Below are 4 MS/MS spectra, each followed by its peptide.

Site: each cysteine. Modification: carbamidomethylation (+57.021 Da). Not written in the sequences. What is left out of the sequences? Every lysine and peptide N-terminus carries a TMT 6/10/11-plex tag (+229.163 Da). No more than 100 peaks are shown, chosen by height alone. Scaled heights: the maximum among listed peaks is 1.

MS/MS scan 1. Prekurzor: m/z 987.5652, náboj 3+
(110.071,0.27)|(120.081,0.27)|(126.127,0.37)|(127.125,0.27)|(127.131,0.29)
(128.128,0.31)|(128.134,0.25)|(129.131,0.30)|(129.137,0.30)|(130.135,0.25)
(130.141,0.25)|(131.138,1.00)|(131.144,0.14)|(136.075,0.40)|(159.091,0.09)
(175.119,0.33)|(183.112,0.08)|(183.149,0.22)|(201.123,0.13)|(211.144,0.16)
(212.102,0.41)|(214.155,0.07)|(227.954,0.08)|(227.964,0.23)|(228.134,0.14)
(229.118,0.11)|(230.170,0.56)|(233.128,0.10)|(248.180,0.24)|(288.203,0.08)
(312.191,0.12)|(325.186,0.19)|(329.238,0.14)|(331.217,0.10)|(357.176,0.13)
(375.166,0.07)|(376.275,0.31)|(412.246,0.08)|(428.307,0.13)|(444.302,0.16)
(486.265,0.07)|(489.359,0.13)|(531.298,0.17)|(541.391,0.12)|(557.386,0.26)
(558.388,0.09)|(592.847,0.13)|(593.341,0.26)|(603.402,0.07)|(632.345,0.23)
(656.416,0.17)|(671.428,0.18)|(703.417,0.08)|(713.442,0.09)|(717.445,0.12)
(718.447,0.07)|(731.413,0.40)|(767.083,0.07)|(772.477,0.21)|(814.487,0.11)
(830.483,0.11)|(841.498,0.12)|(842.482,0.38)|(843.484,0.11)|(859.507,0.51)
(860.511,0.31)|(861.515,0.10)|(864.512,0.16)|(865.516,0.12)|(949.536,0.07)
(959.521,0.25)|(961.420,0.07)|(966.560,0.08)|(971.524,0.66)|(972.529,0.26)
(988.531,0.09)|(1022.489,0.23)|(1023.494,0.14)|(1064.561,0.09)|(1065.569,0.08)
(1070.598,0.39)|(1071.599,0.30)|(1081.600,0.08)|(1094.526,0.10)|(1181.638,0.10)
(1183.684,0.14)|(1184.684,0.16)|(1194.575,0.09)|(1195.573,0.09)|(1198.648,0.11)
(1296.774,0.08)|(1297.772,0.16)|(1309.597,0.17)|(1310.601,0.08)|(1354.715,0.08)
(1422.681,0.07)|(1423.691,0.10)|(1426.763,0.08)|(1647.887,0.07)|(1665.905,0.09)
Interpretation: TLLNTSPNLLPITTATDTFNNLK [0.99]
Modifications: only the fixed ones
Backbone bonds with an ion: 15 of 22
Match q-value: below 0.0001
Interpreted peaks: Imm-F (120.081); tag reporter (126.127); tag reporter (127.125); tag reporter (127.131); tag reporter (128.128); tag reporter (128.134); tag reporter (129.131); tag reporter (129.137); tag reporter (130.135); tag reporter (130.141); tag reporter (131.138); tag reporter (131.144); intact tag (230.170); int PIT (312.191); int PNL (325.186); b1 (331.217); y1 (376.275); b2 (444.302); y2 (489.359); b3 (557.386); b3 isotope (558.388); y3 (603.402); b4 (671.428); y4 (717.445); y4 isotope (718.447); b5 (772.477); b6-H2O (841.498); b6-NH3 (842.482); b6-NH3 isotope (843.484); b6 (859.507); b6 isotope (860.511); b6 2nd isotope (861.515); y5 (864.512); y5 isotope (865.516); b8 (1070.598); b8 isotope (1071.599); y8 (1181.638); b9 (1183.684); b9 isotope (1184.684); b10 (1296.774); y13-NH3 (1647.887)

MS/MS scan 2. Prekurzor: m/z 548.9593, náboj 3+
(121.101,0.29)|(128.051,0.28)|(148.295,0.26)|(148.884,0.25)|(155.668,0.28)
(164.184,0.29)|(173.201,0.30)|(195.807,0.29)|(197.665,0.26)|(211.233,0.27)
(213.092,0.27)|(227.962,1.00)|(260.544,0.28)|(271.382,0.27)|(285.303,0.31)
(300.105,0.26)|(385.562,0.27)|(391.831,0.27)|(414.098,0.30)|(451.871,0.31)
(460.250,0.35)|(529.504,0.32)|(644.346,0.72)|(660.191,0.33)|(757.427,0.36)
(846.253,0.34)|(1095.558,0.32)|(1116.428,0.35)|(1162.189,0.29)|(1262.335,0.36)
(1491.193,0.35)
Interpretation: GDLEIIEADVEGR [0.90]
Modifications: only the fixed ones
Backbone bonds with an ion: 3 of 12
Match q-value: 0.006
Protein: Lamin-C (LamC, Q03427)
Protein positions: 478-490
Species: Drosophila melanogaster
Interpreted peaks: y4 (460.250); b4 (644.346); b5 (757.427)

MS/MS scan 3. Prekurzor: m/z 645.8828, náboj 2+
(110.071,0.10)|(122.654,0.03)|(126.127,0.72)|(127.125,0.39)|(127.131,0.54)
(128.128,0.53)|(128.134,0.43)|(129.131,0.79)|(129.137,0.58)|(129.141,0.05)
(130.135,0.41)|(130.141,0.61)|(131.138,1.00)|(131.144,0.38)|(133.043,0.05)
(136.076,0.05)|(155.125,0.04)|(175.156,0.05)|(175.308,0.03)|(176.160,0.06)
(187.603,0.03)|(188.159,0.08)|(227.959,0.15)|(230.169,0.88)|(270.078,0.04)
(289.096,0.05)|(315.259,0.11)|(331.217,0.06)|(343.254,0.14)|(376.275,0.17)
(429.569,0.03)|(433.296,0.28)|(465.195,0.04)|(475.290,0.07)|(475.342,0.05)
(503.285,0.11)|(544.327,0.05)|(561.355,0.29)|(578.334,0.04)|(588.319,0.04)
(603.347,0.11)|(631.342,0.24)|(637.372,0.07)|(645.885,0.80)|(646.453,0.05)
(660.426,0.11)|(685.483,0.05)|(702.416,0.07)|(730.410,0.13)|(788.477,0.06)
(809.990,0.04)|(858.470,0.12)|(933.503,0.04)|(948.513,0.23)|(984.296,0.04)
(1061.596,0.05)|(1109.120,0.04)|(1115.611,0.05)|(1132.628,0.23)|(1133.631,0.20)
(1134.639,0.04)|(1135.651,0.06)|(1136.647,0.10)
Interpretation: ICQVQGK [0.99]
Modifications: only the fixed ones
Backbone bonds with an ion: 6 of 6
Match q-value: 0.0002
Protein: Serine/threonine-protein phosphatase 4 regulatory subunit 3 (flfl, Q9VFS5)
Protein positions: 98-104
Species: Drosophila melanogaster
Interpreted peaks: tag reporter (126.127); tag reporter (127.125); tag reporter (127.131); tag reporter (128.128); tag reporter (128.134); tag reporter (129.131); tag reporter (129.137); tag reporter (129.141); tag reporter (130.135); tag reporter (130.141); tag reporter (131.138); tag reporter (131.144); Imm-C(cam) (133.043); intact tag (230.169); int CQ (289.096); a1 (315.259); b1 (343.254); y1 (376.275); y2 (433.296); a2 (475.290); b2 (503.285); y3-NH3 (544.327); y3 (561.355); a3 (603.347); b3 (631.342); p-NH3++ (637.372); p++ (645.885); y4 (660.426); a4 (702.416); b4 (730.410); y5 (788.477); b5 (858.470); y6 (948.513)

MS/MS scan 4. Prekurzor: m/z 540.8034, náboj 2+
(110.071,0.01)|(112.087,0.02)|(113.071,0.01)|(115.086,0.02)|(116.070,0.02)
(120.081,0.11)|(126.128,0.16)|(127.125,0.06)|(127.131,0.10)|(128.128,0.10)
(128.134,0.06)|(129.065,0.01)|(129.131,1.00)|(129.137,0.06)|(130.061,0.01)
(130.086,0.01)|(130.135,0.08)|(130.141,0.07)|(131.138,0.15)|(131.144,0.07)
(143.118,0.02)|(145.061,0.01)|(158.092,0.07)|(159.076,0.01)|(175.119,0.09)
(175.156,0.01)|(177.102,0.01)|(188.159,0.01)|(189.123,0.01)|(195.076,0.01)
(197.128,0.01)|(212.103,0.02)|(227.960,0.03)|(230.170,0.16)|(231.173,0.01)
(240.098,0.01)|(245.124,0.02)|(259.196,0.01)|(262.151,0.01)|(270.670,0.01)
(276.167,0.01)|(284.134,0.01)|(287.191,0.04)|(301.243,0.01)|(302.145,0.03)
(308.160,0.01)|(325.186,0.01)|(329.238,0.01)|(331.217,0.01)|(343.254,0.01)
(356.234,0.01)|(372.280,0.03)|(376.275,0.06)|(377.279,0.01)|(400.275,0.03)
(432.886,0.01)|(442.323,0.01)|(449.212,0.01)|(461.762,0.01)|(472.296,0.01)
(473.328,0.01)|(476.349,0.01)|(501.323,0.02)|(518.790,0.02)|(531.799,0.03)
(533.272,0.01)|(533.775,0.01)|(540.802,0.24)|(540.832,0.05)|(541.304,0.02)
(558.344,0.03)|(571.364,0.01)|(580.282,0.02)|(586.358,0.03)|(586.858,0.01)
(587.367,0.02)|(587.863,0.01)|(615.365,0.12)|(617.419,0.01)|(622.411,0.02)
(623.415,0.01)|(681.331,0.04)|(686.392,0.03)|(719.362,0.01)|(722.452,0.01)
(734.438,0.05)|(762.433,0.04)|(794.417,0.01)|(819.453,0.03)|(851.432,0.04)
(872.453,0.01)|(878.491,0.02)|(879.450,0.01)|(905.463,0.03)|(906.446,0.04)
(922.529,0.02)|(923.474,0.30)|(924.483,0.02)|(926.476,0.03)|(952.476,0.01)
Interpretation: GLTGGFGSR [0.99]
Modifications: only the fixed ones
Backbone bonds with an ion: 8 of 8
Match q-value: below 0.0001
Interpreted peaks: Imm-R-NH3 (112.087); Imm-F (120.081); tag reporter (126.128); tag reporter (127.125); tag reporter (127.131); tag reporter (128.128); tag reporter (128.134); tag reporter (129.131); tag reporter (129.137); tag reporter (130.135); tag reporter (130.141); tag reporter (131.138); tag reporter (131.144); y1-NH3 (158.092); y1 (175.119); intact tag (230.170); intact tag isotope (231.173); y2-NH3 (245.124); a1 (259.196); y2 (262.151); b1 (287.191); y3-NH3 (302.145); a2 (372.280); b2 (400.275); y4-NH3 (449.212); a3 (473.328); b3 (501.323); p-H2O++ (531.799); p++ (540.802); p++ isotope (541.304); b4 (558.344); y6 (580.282); a5 (587.367); b5 (615.365); y7 (681.331); a6 (734.438); b6 (762.433); y8 (794.417); b7 (819.453)

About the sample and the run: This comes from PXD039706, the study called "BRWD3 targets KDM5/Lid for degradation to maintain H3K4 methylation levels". Sample organism: Drosophila melanogaster. Sample conditions: material: embryos; time: 18-24 h after egg laying; extract: anti-HA immunoprecipitation; mixed conditions: BRWD3-HA IP and Oregon-R control IP, 3 replicates each. The digestion used trypsin. Instrument: Orbitrap Fusion; fragmentation: HCD.